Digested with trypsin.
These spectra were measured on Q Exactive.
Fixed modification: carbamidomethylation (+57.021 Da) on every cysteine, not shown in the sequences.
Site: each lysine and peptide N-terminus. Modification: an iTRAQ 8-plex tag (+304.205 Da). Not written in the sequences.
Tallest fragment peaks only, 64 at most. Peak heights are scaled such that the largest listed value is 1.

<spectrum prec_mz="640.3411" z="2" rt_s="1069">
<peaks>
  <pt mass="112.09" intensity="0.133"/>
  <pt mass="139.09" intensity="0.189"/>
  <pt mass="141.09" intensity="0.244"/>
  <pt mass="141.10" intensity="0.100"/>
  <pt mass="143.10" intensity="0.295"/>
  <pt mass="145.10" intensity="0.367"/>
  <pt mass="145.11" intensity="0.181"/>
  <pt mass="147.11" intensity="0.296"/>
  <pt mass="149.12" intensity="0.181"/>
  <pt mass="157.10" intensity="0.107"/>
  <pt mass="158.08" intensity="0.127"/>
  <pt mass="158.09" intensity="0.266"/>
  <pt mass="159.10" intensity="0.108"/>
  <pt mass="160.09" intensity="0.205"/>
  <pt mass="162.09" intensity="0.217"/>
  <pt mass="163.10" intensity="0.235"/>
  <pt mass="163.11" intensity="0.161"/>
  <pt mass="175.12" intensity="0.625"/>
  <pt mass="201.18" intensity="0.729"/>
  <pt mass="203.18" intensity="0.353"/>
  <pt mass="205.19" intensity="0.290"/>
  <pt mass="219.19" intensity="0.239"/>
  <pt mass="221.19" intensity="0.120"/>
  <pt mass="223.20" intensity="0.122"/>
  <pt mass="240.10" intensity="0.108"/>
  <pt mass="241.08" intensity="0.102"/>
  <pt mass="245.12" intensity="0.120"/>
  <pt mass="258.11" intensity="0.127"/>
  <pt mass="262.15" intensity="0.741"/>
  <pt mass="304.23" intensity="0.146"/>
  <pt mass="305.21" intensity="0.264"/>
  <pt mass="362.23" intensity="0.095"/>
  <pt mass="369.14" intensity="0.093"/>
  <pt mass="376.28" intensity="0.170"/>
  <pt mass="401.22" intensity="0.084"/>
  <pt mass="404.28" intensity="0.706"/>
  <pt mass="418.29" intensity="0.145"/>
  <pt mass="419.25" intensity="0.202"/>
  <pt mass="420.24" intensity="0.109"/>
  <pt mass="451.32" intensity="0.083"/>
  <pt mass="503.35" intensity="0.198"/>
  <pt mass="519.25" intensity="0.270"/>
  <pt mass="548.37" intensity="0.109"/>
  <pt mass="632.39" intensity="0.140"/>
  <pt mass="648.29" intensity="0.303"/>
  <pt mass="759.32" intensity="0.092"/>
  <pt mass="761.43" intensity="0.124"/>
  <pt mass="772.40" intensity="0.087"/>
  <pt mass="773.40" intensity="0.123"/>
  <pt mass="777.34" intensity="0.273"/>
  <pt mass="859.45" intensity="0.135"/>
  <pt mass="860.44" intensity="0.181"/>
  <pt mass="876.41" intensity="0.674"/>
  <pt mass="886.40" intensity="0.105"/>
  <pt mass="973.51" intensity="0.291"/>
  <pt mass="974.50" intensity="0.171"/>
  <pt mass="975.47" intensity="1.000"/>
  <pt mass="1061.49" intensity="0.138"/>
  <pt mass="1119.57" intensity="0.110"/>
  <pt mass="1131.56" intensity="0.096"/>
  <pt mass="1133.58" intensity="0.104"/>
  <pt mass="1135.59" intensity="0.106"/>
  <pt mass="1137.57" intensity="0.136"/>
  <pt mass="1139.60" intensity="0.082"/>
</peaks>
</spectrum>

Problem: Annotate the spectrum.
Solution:
112.09,immonium R-NH3
158.09,y1-NH3
175.12,y1
245.12,y2-NH3
262.15,y2
376.28,a1
404.28,b1
503.35,b2
519.25,y4
632.39,b3
648.29,y5
759.32,y6-H2O
761.43,b4
777.34,y6
876.41,y7

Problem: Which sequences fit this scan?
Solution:
- VVEEQESR: 99%

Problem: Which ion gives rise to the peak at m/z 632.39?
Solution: For m/z 632.39, the assignment is b3: the first 3 residues (VVE), charge 1+.

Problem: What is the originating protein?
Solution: Complement C4-A (C4A, P0C0L4), residues 1458 to 1465; it is shared, with other genes numbering 1.